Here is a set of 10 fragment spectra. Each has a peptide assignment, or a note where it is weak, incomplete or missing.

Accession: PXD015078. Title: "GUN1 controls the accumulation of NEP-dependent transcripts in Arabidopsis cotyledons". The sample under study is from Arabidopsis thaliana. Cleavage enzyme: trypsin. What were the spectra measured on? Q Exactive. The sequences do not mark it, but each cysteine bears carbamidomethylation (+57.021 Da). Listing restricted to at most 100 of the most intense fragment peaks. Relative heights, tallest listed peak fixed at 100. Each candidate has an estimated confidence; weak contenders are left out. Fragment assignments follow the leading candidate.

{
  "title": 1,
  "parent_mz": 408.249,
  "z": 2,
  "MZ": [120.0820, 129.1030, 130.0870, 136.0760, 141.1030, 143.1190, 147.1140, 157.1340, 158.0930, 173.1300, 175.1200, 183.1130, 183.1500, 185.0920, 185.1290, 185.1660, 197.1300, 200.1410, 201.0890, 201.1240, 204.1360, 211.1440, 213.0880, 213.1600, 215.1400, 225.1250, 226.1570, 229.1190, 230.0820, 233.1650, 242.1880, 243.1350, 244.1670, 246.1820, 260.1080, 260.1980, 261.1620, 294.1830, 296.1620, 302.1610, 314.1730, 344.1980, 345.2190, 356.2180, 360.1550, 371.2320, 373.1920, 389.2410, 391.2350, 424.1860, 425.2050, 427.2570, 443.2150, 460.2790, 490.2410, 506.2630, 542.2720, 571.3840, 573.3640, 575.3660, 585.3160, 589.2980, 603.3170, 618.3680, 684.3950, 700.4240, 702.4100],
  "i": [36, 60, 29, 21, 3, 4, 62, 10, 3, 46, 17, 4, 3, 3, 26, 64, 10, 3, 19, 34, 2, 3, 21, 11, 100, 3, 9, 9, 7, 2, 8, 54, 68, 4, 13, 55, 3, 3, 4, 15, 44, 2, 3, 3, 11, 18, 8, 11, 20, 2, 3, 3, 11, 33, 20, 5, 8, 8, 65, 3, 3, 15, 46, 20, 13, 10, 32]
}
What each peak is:
147.11,y(1)+
260.20,y(2)+
389.24,y(3)+
460.28,y(4)+
573.36,y(5)+
702.41,y(6)+
243.14,b(2)+
356.22,b(3)+
427.26,b(4)+
129.10,y(1)-H2O+
130.09,y(1)-NH3+
242.19,y(2)-H2O+
371.23,y(3)-H2O+
684.40,y(6)-H2O+
225.13,b(2)-H2O+
215.14,a(2)+
296.16,internal EIA-H2O
314.17,internal EIA
443.22,internal EIAE
Rank 1: LEIAELK [probable, 95%]
Precursor neutral mass: 814.483 Da

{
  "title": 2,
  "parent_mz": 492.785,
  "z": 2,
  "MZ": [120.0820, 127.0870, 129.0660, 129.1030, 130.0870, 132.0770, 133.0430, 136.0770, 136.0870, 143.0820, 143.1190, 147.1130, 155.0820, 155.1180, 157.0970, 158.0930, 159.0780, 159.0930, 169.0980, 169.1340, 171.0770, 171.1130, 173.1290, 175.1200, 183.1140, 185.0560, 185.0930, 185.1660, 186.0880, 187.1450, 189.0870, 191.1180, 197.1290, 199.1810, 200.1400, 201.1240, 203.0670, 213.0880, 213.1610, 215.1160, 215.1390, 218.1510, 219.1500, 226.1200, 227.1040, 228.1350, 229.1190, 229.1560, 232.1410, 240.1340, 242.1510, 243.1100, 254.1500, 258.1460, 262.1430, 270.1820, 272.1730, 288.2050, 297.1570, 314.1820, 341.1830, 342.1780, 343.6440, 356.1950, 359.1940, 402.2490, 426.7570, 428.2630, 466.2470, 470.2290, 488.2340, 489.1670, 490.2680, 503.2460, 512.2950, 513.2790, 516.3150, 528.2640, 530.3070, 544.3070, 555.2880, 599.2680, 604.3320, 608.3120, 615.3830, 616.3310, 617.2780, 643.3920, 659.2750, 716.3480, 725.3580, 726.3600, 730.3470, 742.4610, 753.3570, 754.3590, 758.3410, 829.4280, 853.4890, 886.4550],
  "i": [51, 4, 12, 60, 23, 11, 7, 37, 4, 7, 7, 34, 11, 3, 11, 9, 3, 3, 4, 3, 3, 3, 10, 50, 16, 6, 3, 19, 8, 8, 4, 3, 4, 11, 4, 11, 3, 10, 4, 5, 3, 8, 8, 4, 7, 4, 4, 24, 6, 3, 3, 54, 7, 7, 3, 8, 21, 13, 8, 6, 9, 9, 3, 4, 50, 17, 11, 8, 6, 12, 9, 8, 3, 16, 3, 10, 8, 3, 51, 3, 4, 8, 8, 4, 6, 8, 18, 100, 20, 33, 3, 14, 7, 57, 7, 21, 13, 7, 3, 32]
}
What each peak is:
175.12,y(1)+
288.21,y(2)+
402.25,y(3)+
530.31,y(4)+
643.39,y(5)+
742.46,y(6)+
243.11,b(3)+
342.18,b(4)+
158.09,y(1)-NH3+
512.30,y(4)-H2O+
513.28,y(4)-NH3+
853.49,y(7)-NH3+
215.12,a(3)+
314.18,a(4)+
356.20,internal IQN
Rank 1: GGQVIQNLR [probable, 95%]
Precursor neutral mass: 983.555 Da

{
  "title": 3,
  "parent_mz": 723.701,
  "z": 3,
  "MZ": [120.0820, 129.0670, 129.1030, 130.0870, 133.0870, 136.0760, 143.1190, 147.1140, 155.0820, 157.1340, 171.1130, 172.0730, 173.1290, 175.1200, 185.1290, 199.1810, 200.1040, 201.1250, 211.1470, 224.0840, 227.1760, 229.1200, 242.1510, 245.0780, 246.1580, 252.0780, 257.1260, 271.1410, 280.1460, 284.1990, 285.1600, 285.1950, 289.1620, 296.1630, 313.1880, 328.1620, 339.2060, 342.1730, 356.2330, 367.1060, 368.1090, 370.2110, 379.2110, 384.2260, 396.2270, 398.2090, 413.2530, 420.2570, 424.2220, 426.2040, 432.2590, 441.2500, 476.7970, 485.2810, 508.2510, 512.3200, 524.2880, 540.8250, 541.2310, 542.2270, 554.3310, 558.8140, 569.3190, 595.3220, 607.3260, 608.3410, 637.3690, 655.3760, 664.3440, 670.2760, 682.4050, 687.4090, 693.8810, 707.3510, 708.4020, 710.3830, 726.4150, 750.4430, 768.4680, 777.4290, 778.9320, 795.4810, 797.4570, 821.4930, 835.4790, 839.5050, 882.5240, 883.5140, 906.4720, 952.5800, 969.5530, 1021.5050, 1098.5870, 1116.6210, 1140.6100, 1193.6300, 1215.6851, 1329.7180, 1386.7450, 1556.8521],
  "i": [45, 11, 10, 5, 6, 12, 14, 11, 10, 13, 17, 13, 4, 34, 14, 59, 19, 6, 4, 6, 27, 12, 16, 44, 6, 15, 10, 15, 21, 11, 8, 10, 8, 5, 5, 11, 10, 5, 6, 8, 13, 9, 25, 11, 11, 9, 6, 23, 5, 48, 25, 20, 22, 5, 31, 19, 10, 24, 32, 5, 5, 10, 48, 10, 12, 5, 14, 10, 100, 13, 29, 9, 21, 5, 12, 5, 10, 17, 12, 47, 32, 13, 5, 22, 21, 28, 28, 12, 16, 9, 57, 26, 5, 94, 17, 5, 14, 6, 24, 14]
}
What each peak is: -
Rank 1: no reliable match
Precursor neutral mass: 2168.081 Da

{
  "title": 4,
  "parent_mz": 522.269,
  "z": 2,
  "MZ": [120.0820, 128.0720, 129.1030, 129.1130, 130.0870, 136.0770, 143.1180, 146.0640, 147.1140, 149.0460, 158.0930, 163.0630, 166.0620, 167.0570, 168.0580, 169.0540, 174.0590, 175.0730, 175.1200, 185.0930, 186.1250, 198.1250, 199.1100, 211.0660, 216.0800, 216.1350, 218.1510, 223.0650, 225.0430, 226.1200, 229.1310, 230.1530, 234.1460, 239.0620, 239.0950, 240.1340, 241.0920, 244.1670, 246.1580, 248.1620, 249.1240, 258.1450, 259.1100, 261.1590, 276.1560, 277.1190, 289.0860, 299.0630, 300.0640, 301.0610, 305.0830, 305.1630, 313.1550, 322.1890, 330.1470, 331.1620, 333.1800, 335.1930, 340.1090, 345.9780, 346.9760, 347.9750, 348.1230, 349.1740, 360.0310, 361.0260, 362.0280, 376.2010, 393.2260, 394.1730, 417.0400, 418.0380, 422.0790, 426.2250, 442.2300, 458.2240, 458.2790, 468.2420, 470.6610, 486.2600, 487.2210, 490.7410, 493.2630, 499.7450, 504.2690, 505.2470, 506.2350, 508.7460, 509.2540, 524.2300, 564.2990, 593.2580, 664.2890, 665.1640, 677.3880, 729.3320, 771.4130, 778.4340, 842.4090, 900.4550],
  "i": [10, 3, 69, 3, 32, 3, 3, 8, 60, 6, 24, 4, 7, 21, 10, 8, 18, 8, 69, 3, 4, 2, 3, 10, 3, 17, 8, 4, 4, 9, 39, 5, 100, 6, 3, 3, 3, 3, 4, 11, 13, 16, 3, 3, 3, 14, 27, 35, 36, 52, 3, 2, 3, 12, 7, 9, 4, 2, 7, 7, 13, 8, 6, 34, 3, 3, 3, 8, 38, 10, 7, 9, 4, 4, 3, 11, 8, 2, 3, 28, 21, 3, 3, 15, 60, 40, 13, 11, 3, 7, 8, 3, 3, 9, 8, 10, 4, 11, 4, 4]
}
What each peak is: -
Rank 1: none found
Precursor neutral mass: 1042.523 Da

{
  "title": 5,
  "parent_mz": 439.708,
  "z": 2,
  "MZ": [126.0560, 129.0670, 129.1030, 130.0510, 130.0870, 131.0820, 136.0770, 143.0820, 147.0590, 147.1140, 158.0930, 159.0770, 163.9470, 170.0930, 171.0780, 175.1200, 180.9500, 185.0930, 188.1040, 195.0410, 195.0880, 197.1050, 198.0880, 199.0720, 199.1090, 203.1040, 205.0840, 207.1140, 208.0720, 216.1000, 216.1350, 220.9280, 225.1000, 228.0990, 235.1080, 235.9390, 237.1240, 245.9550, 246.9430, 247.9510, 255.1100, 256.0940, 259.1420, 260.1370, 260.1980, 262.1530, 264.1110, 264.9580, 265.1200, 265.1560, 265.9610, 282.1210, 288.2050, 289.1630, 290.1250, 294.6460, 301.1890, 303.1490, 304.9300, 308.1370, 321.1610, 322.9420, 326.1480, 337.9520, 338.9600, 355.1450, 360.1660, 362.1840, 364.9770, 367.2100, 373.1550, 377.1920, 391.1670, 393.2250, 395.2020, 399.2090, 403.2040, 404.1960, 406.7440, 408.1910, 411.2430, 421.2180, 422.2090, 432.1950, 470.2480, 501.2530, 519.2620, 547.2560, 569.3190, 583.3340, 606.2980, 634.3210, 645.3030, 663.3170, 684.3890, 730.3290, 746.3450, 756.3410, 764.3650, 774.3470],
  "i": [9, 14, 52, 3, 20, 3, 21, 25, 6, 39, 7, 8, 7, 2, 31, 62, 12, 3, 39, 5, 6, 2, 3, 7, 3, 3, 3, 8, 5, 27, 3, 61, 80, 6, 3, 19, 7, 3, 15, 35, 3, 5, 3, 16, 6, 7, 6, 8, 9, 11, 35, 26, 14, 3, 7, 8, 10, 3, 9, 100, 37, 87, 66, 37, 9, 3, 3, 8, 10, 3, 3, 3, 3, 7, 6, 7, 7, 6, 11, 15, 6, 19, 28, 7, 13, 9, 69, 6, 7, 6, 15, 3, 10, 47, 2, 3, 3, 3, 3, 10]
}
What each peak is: -
Rank 1: none found
Precursor neutral mass: 877.401 Da

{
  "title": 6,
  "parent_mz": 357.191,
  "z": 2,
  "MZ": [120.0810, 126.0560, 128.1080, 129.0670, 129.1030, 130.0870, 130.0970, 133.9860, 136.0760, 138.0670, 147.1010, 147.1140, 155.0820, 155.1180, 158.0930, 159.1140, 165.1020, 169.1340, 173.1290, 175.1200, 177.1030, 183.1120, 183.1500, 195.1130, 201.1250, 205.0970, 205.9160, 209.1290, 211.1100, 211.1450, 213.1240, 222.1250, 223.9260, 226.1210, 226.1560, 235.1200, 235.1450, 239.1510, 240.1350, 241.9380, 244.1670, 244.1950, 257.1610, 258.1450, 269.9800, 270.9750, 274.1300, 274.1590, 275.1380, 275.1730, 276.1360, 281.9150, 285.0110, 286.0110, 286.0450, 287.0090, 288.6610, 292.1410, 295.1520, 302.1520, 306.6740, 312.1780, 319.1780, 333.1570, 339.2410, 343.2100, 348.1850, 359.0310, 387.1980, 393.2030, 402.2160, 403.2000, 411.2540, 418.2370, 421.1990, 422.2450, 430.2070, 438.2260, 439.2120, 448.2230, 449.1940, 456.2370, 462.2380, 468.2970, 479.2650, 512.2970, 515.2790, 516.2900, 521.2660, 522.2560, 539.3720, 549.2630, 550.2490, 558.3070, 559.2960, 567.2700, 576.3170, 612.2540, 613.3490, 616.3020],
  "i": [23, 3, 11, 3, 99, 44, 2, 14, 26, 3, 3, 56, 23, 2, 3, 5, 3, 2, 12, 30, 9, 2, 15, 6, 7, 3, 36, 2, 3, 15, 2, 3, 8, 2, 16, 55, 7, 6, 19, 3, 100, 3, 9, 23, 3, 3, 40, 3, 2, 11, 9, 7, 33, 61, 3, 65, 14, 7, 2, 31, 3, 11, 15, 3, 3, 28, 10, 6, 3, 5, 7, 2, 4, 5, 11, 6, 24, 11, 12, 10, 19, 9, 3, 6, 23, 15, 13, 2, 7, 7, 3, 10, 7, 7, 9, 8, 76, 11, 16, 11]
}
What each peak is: -
Rank 1: unidentified
Precursor neutral mass: 712.367 Da

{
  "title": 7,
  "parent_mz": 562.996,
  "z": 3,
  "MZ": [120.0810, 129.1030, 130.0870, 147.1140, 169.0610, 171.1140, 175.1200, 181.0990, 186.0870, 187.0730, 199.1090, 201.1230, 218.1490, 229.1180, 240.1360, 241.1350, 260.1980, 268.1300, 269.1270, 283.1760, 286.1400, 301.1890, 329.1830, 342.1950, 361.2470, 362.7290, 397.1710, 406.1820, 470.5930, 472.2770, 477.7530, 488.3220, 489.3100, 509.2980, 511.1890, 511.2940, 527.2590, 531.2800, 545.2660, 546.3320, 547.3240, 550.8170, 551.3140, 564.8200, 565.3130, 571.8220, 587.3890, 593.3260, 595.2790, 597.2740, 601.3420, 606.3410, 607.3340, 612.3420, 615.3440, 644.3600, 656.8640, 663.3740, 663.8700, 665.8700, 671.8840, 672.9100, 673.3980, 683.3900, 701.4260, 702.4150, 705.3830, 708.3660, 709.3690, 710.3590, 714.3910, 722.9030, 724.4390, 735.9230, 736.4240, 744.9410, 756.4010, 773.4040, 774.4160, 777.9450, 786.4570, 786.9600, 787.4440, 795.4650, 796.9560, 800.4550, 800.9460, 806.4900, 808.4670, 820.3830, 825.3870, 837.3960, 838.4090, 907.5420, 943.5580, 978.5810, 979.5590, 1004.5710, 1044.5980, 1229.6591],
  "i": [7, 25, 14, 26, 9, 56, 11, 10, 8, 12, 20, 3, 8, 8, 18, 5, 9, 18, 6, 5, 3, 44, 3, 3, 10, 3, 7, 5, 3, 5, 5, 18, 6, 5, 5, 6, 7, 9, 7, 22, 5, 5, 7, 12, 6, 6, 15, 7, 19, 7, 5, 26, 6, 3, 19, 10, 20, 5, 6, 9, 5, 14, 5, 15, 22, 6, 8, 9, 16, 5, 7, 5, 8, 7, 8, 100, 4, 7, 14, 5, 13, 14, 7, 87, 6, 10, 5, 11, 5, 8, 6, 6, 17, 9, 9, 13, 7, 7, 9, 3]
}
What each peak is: -
Rank 1: unknown
Precursor neutral mass: 1685.966 Da

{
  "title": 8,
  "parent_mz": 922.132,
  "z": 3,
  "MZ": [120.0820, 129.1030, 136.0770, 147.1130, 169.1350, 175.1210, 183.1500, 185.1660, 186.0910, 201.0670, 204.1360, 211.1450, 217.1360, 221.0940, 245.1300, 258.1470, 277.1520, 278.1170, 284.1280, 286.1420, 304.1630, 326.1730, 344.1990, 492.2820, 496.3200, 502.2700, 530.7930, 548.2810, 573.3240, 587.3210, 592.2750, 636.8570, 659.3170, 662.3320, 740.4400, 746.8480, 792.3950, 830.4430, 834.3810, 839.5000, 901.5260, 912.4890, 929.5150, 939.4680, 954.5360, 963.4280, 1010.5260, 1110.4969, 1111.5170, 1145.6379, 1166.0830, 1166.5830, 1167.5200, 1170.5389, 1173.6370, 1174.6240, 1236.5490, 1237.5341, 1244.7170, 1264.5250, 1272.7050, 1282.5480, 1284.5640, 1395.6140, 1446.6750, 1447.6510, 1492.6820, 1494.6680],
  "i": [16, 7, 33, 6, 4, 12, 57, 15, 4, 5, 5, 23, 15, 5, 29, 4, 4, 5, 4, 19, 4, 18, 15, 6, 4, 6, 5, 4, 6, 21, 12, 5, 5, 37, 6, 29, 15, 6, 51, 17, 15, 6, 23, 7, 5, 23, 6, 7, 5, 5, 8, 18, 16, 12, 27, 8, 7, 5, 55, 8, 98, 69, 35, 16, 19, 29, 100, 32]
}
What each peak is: -
Rank 1: none found
Precursor neutral mass: 2763.374 Da

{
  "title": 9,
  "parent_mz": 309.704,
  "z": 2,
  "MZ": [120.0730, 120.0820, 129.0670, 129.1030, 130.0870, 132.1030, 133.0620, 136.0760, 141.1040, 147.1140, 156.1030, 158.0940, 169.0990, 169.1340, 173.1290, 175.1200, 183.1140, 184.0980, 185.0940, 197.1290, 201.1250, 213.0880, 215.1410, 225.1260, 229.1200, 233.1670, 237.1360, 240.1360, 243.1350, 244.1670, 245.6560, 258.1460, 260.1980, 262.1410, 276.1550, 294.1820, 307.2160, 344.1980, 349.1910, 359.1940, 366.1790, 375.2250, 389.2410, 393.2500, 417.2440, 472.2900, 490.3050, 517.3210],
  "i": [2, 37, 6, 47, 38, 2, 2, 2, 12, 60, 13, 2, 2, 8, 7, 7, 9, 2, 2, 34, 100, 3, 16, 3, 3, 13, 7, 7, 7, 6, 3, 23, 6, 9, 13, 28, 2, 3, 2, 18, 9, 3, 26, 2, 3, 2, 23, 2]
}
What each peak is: -
Rank 1: no reliable match
Precursor neutral mass: 617.393 Da

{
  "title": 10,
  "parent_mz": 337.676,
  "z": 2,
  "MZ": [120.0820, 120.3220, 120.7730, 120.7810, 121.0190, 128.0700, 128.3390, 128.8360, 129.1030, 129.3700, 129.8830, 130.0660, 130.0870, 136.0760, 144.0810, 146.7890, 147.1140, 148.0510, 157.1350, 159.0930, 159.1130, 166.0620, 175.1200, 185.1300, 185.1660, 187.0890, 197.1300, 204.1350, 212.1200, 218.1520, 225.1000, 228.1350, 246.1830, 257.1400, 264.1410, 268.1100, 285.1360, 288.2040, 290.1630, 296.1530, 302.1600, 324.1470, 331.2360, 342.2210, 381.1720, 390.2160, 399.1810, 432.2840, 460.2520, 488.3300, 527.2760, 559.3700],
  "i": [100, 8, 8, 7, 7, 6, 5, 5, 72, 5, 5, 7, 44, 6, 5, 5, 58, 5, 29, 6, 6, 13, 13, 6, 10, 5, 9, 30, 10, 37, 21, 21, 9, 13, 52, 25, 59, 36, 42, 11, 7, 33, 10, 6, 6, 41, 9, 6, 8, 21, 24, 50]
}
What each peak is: -
Rank 1: no reliable match
Precursor neutral mass: 673.337 Da